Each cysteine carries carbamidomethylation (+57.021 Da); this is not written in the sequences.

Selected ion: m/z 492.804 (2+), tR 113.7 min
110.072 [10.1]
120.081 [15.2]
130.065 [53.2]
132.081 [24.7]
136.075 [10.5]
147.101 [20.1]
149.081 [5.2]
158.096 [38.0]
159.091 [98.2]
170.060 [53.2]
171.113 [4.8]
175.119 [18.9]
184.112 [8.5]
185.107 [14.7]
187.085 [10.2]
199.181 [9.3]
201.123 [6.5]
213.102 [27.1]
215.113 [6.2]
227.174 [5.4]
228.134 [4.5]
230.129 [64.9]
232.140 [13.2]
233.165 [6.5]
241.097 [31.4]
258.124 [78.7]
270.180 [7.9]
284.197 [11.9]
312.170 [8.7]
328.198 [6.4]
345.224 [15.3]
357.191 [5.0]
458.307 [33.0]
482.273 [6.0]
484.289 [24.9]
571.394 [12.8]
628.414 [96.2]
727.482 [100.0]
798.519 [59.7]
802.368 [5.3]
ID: WAVGLLIGR (high, 99%)
Modifications: none | Monoisotopic mass: 983.5916 Da | Explained intensity: 66% | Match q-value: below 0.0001 | Source protein: Tyrosine specific protein phosphatases domain-containing protein (CHLRE_07g325724v5, A0A2K3DJD8) | Protein positions: 662-670 | Species: Chlamydomonas reinhardtii | Neutral mass: 983.593 Da | Order taken from the database: none
Identified fragments:
727.482: y7
159.091: imm W
628.414: y6
258.124: b2
230.129: a2
798.519: y8
458.307: y4
484.289: prec-NH3^2
175.119: y1
345.224: y3
232.140: y2
571.394: y5
284.197: internal GLL
199.181: internal LL-CO
270.180: internal VGL
328.198: y3-NH3
215.113: y2-NH3
227.174: internal LL
357.191: b3
171.113: internal AV
228.134: internal AVG

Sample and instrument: Organism: Chlamydomonas reinhardtii. Conditions of this sample: strain: 21gr (CC-1690, mt+); genotype: wild type; material: cilia. Cleaved with trypsin. Which instrument and fragmentation? Q Exactive HF and HCD.